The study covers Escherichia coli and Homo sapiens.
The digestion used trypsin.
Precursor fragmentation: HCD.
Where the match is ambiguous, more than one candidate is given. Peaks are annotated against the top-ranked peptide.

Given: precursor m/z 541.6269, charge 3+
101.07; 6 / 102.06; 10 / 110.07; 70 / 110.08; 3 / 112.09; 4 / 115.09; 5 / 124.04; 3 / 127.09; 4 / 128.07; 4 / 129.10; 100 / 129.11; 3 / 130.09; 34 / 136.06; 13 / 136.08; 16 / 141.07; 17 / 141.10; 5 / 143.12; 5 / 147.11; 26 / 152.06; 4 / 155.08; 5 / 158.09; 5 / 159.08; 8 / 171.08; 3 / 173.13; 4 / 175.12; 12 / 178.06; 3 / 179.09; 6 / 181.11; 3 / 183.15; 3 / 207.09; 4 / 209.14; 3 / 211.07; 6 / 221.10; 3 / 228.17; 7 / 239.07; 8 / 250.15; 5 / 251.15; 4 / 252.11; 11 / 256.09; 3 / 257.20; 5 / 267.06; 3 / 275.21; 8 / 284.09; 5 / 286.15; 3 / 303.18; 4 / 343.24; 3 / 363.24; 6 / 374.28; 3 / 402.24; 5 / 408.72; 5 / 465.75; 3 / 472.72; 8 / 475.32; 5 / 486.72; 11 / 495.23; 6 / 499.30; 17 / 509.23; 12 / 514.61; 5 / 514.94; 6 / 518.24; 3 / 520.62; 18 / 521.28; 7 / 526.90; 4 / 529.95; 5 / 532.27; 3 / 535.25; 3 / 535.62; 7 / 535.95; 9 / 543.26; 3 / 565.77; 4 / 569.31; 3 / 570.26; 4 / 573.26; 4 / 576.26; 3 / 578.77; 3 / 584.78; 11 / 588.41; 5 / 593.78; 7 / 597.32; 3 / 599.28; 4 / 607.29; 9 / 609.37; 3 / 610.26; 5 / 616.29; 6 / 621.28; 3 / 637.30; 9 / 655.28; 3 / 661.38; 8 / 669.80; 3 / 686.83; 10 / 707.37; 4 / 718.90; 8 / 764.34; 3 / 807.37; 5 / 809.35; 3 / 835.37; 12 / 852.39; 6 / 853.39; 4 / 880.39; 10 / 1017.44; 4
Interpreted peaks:
147.11,y(1)
275.21,y(2)
374.28,y(3)
475.32,y(4)
588.41,y(5)
363.24,y(6)++
661.38,y(12)++
718.90,y(13)++
518.24,b(9)++
129.10,y(1)-H2O
130.09,y(1)-NH3
257.20,y(2)-H2O
609.37,y(11)-NH3++
284.09,b(2)-H2O
655.28,b(5)-H2O
809.35,b(7)-H2O
880.39,b(8)-H2O
1017.44,b(9)-H2O
509.23,b(9)-H2O++
565.77,b(10)-H2O++
616.29,b(11)-H2O++
159.08,a(1)
535.62,p-H2O+++
535.95,p-NH3+++
101.07,imm. Q
102.06,imm. E
110.07,imm. H
112.09,imm. R-NH3
129.11,imm. R
Peptide call: [+57.0215]-EDSQRPGAHLTVKK
Certainty: 55%
Competing matches: E[+57.0215]DSQRPGAHLTVKK 30%; ED[+57.0215]SQRPGAHLTVKK 5%